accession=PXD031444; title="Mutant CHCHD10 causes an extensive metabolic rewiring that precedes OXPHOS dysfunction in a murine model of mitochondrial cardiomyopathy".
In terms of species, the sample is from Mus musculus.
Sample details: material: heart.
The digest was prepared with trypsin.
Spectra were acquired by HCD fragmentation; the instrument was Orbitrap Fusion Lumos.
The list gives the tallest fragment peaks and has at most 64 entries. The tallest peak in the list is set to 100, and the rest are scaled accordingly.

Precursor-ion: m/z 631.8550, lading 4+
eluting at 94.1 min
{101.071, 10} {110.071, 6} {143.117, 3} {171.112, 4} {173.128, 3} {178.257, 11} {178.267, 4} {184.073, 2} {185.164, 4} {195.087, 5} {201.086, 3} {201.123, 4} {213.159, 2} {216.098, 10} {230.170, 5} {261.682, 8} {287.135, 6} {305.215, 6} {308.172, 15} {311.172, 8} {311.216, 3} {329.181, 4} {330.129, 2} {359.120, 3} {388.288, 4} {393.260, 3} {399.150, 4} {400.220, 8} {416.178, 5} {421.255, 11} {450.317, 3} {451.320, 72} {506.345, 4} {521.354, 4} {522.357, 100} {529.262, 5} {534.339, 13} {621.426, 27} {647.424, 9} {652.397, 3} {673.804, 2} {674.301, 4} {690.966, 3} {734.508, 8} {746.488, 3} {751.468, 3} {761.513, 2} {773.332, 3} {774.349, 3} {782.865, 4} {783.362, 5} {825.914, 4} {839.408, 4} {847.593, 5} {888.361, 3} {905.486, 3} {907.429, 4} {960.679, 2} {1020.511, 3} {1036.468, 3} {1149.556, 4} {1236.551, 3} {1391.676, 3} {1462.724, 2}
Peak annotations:
- 451.32: y1 +K[TMTpro]
- 522.36: y2 +A
- 261.68: y2++
- 621.43: y3 +V
- 311.22: y3++
- 734.51: y4 +L
- 847.59: y5 +L
- 960.68: y6 +L
- 690.97: y10++
- 201.12: b2 +IS
- 329.18: b3 +Q
- 400.22: b4 +A
- 529.26: b5 +E
- 773.33: b7 +ED
- 888.36: b8 +D
- 782.87: b14++
- 839.41: b15++ +L
- 746.49: y11-NH3++
- 311.17: b3-H2O
- 774.35: b14-NH3++
- 173.13: a2
- 143.12: int LG-CO
- 171.11: int LG
- 185.16: int LV-CO
- 195.09: int GH
- 201.09: int AE
- 213.16: int LV
- 216.10: int SQ
- 287.14: int SQA
- 308.17: int LGH
- 330.13: int AEE
- 359.12: int DDQ
- 416.18: int SQAE
- 421.26: int LLGH
- 101.07: immonium Q
- 110.07: immonium H
- 305.22: whole tag
- 783.36: b14++ M+1
First choice: ISQAEEDDQQLLGHLLLVAK[TMTpro] (prob. 0.99)
PTMs: a TMTpro tag on K20 | Calculated monoisotopic mass: 2523.3869 Da | Species: Mus musculus | Neutral mass: 2523.391 Da | Order taken from the database: I1-S2, E6-D7, L11-H14